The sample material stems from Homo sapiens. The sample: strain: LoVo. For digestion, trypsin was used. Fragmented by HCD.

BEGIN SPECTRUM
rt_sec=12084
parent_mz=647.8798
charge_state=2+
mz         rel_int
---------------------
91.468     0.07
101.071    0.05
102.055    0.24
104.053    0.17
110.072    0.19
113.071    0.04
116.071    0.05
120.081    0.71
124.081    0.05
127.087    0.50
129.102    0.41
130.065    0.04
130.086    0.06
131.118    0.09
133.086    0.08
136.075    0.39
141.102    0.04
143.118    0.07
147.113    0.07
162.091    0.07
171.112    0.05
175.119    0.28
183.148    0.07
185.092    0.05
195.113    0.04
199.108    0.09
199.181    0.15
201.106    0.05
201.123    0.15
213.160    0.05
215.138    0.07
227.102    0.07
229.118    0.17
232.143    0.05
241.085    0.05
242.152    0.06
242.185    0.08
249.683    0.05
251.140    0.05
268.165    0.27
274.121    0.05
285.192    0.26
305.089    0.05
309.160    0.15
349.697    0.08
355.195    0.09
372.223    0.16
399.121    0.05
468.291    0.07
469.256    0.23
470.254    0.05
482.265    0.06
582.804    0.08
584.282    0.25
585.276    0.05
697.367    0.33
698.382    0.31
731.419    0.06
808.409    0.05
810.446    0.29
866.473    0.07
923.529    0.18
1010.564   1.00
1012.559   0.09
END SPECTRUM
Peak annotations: 175.119 -> y1, 469.256 -> y3, 584.282 -> y4, 697.367 -> y5, 810.446 -> y6, 923.529 -> y7, 1010.564 -> y8, 285.192 -> b2, 372.223 -> b3, 268.165 -> b2-NH3, 355.195 -> b3-NH3, 129.102 -> a1, 201.123 -> internal-SL, 229.118 -> internal-ID, 120.081 -> F immonium
Likeliest peptide: [+43.0058]-LKSLLIDFFR - 0.99
Precursor error: +0.4 ppm
Stretches of unproven order: L1-K2